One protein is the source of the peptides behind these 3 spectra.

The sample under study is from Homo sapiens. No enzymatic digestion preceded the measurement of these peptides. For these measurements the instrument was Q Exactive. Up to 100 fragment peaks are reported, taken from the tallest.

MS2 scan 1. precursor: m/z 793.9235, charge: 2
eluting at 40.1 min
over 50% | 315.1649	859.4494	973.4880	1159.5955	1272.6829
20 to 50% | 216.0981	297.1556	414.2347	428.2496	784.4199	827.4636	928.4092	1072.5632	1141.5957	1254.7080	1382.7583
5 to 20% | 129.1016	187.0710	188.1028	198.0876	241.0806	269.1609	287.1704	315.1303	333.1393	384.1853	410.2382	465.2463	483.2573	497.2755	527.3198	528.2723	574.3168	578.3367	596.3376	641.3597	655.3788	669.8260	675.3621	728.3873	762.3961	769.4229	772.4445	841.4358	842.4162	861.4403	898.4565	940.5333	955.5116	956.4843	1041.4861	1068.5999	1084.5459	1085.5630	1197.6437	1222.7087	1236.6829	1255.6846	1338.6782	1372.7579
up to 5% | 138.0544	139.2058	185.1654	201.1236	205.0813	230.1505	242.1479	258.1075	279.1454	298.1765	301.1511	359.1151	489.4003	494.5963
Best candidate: NTVISVNPSTKLQEG, probability 99%
Labelled peaks:
859.45 y8+
1159.60 y11+
315.16 b3+
973.49 y9+
1272.68 y12+
297.16 b3-H2O+
216.10 b2+
414.23 internal ISVN
428.25 b4+
1254.71 b12+
1382.76 b13+
1072.56 y10+
1141.60 y11-H2O+
187.07 y2-H2O+
655.38 internal PSTKLQ
287.17 a3+
198.09 b2-H2O+
574.32 y5+
188.10 a2+
596.34 b6-H2O+
315.13 y3-H2O+
1236.68 b12-H2O+
675.36 y6+
497.28 b5-H2O+
528.27 y10-NH3++
841.44 y8-H2O+
527.32 internal PSTKL
762.40 y7+
333.14 y3+
410.24 b4-H2O+
842.42 y8-NH3+
728.39 b7+
201.12 internal TV
301.15 internal SVN
205.08 y2+
242.15 internal LQ
258.11 internal QE
230.15 internal TK

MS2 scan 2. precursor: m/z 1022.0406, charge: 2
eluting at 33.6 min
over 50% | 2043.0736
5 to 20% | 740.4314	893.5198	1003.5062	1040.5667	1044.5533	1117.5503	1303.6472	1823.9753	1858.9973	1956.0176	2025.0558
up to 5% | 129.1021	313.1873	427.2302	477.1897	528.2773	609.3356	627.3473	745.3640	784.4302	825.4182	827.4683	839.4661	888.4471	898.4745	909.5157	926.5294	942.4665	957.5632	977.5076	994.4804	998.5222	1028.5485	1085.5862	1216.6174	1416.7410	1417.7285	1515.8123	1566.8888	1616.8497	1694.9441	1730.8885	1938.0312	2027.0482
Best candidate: SPKNTVISVNPSTKLQEGGS, probability 99%
Labelled peaks:
2043.07 precursor+
1003.51 y10+
1303.65 y13+
1859.00 y18+
1117.55 y11+
1823.98 b17+
740.43 b7+
1040.57 b10+
888.45 y9-H2O+
627.35 b6+
926.53 b9+
1416.74 y14+
1694.94 b16+
1938.03 b19+
1730.89 y17+
827.47 b8+
1515.81 y15+
1216.62 y12+
1566.89 b15+
427.23 b4+
1616.85 y16+
313.19 b3+
609.34 b6-H2O+
528.28 b5+
839.47 b16-NH3++
477.19 y5+

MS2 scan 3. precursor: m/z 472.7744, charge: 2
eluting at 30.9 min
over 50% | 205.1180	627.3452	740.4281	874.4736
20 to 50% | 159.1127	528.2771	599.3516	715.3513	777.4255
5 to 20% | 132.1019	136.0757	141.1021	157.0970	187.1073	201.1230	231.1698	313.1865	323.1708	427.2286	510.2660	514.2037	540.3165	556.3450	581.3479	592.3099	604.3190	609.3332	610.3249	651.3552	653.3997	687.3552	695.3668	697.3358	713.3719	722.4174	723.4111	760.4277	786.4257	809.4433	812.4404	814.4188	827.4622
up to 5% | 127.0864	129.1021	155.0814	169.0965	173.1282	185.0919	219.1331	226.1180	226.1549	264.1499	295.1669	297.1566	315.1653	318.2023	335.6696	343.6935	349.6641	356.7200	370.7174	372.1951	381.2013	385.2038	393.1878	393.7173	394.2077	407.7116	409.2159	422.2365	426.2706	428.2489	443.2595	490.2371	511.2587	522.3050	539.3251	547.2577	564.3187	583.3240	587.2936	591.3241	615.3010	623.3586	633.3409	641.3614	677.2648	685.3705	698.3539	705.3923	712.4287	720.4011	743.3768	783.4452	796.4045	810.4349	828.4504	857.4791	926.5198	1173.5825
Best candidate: SPKNTVISV, probability 99%
Labelled peaks:
627.35 b6+
205.12 y2+
740.43 b7+
599.35 a6+
528.28 b5+
609.33 b6-H2O+
201.12 internal TV
827.46 b8+
722.42 b7-H2O+
610.32 b6-NH3+
187.11 y2-H2O+
540.32 internal PKNTV
809.44 b8-H2O+
510.27 b5-H2O+
157.10 a2+
653.40 internal PKNTVI
427.23 b4+
313.19 b3+
315.17 internal NTV
318.20 y3+
185.09 b2+
173.13 internal TV-CO
428.25 internal NTVI
810.43 b8-NH3+
226.15 internal PK
443.26 internal KNTV
297.16 internal NTV-H2O
370.72 b7++
409.22 b4-H2O+

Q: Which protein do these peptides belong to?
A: Vascular cell adhesion protein 1 (VCAM1, P19320).

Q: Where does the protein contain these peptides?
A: SPKNTVISV (222-230), SPKNTVISVNPSTKLQEGGS (222-241), NTVISVNPSTKLQEG (225-239).

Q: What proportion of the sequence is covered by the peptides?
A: 20 out of 739 residues (3%).